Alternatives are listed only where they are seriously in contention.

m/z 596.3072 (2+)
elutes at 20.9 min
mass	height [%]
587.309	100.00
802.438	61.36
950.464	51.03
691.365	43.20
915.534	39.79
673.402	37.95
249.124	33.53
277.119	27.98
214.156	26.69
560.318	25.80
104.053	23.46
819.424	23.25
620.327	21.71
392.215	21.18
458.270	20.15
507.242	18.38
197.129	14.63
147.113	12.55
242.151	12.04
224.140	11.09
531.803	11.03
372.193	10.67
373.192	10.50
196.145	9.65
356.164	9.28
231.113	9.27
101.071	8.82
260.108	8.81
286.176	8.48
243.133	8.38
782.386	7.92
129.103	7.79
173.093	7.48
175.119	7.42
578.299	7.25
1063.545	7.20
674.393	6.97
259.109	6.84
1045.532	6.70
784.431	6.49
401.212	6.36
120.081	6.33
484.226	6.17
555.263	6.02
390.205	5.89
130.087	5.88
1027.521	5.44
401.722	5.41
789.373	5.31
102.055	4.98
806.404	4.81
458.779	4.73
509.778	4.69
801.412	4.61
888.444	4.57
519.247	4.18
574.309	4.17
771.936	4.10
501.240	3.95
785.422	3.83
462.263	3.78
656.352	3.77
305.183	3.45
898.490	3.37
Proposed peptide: QLMQALDSGTK (0.99)
Formula: C49H86N14O18S | Calculated monoisotopic mass: 1190.5965 Da | Precursor mass error: +2.8 ppm | Matched intensity: 40% | Backbone bonds with an ion: 9 of 10 | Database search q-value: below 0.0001 | Precursor neutral mass: 1190.600 Da
Fragment matches: 147.113 y1, 305.183 y3, 392.215 y4, 507.242 y5, 620.327 y6, 691.365 y7, 819.424 y8, 950.464 y9, 1063.545 y10, 242.151 b2, 373.192 b3, 129.103 y1-H2O, 130.087 y1-NH3, 801.412 y8-H2O, 401.212 y8-H2O(2+), 1045.532 y10-H2O, 224.140 b2-H2O, 356.164 b3-NH3, 484.226 b4-NH3, 555.263 b5-NH3, 782.386 b7-H2O, 101.071 a1, 214.156 a2, 260.108 int(MQ), 104.053 M immonium

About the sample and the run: The origin of the sample is Desulfofundulus sp. TPOSR. Peptides were generated by digestion with trypsin. Setup: Orbitrap Exploris 480, HCD.